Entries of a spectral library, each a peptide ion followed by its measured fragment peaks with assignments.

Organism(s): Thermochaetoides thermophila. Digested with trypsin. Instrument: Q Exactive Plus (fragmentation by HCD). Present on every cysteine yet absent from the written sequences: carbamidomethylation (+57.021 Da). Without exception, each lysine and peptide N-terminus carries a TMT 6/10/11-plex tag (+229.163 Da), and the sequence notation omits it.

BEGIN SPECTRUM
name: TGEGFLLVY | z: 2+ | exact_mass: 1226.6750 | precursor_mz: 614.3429
{120.080, 8} "imm. F"
{136.075, 7} "imm. Y"
{159.091, 2}
{165.054, 2}
{173.467, 7}
{182.081, 8} "y(1)"
{183.148, 2}
{185.165, 4} "int LV-CO"
{198.076, 4}
{211.143, 1}
{213.159, 2} "int LV"
{227.175, 1} "int LL"
{229.117, 1}
{230.169, 10} "tag ion"
{281.149, 8} "y(2)"
{311.159, 2}
{330.269, 1}
{331.216, 1} "b(1)"
{343.253, 2}
{347.191, 1}
{361.188, 2}
{376.275, 7}
{404.228, 1}
{417.730, 1}
{456.336, 2}
{472.337, 2}
{473.291, 4}
{491.302, 1}
{517.281, 4} "b(3)"
{548.323, 5}
{569.423, 2}
{574.302, 14} "b(4)"
{608.360, 1}
{631.360, 4}
{653.376, 1}
{672.454, 1}
{681.413, 1}
{684.448, 9}
{691.954, 4}
{692.453, 6}
{693.376, 9} "a(5)"
{695.355, 2}
{720.368, 3}
{721.370, 71} "b(5)"
{759.484, 1}
{759.988, 2}
{773.487, 1}
{773.987, 3}
{797.528, 4}
{806.460, 12} "a(6)"
{833.453, 6}
{834.454, 100} "b(6)"
{841.497, 2}
{842.498, 2}
{919.542, 5} "a(7)"
{943.666, 2}
{946.541, 2}
{947.538, 44} "b(7)"
{1025.644, 2}
{1046.613, 3} "b(8)"
END SPECTRUM
Posterior probability: 99%